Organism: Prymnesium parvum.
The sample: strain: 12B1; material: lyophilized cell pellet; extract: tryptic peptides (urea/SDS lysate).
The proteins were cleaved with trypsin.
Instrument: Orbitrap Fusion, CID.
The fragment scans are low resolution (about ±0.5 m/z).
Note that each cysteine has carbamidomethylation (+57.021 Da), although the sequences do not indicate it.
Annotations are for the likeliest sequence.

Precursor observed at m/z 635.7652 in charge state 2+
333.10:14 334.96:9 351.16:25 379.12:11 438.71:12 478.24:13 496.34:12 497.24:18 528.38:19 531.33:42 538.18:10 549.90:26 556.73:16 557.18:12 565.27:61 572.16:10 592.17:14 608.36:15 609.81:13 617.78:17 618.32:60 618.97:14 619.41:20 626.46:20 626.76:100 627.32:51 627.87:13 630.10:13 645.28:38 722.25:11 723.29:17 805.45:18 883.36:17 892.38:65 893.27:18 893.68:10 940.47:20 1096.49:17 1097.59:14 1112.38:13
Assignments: 626.76 -> p-18^2 | 892.38 -> y7 | 531.33 -> y4 | 645.28 -> y5 | 351.16 -> a4 | 528.38 -> y8^2 | 893.27 -> y7 isotope | 805.45 -> y6 | 1096.49 -> b10 | 723.29 -> b7-17 | 556.73 -> y9^2 | 608.36 -> b6-18 | 1097.59 -> b10 isotope | 1112.38 -> y9 | 722.25 -> b7-18 | 379.12 -> b4
Possible sequences:
* SAGYSCNPVCR, confident
Modified residues: only the fixed ones | Elemental formula: C50H79N17O18S2 | Precursor mass error: -5.7 ppm | Protein: C2 domain-containing protein (AB1Y20_014132, A0AB34IHM8) | Protein positions: 24-34 | Precursor neutral mass: 1269.516 Da | Order not fixed by the main ion series: S1-A2, P8-C10